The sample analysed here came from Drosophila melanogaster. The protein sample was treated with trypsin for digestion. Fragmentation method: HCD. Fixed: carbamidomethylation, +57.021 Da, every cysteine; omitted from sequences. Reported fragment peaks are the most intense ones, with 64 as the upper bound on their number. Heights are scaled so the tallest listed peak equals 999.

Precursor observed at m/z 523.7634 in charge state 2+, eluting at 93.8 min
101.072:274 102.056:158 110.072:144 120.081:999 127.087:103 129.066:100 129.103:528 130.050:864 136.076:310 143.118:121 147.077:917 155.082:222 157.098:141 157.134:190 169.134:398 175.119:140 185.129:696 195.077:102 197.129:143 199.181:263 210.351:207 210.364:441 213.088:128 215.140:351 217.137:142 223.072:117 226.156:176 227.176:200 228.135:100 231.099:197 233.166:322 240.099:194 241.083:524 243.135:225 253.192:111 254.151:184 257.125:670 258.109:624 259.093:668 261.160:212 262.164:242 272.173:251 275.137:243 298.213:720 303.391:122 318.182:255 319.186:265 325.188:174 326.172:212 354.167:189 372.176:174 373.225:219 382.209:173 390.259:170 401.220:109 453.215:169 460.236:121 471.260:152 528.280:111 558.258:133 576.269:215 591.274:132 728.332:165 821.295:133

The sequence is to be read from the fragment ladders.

The precursor sits at m/z 523.7634 with charge 2+, so the neutral mass is 1045.512 Da.

Take water plus a proton (19.018) as the start and read the y series from the C-terminus:
y1 147.077: +128.059 = Q
y2 275.137: +128.060 = Q
y4 471.260: +196.123 = a gap consistent with P + V
y5 528.280: +57.020 = G
Whole peptide (MH+) minus the last y ion: 518.24 = a gap that this step does not resolve

The b-ion series, read from the N-terminus, with a start of 1.007 (one proton):
b2 259.093: +258.086 = a gap consistent with E + E
b3 372.176: +113.083 = L/I
b5 576.269: +204.093 = a gap consistent with F + G

Between the cleavages of b 372.176 and y 528.280, by the precursor mass: 147.07 = F

Partial sequence: {258.086}LFG{196.123}QQ. L stands for leucine or isoleucine, which have the same mass.

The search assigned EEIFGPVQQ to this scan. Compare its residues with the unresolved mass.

258.086 Da is EE, whose residues add up to 258.085.
196.123 Da is PV, whose residues add up to 196.121.
The peptide's calculated mass is 1045.508 Da.

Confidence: firm, 99%
Peak assignments: 147.077 y1; 275.137 y2; 471.260 y4; 528.280 y5; 259.093 b2; 372.176 b3; 576.269 b5; 129.066 y1-H2O; 130.050 y1-NH3; 257.125 y2-H2O; 258.109 y2-NH3; 241.083 b2-H2O; 354.167 b3-H2O; 558.258 b5-H2O; 102.056 a1; 231.099 a2; 254.151 int GPV; 318.182 int IFG; 325.188 int PVQ; 382.209 int GPVQ; 401.220 int FGPV; 101.072 imm Q; 120.081 imm F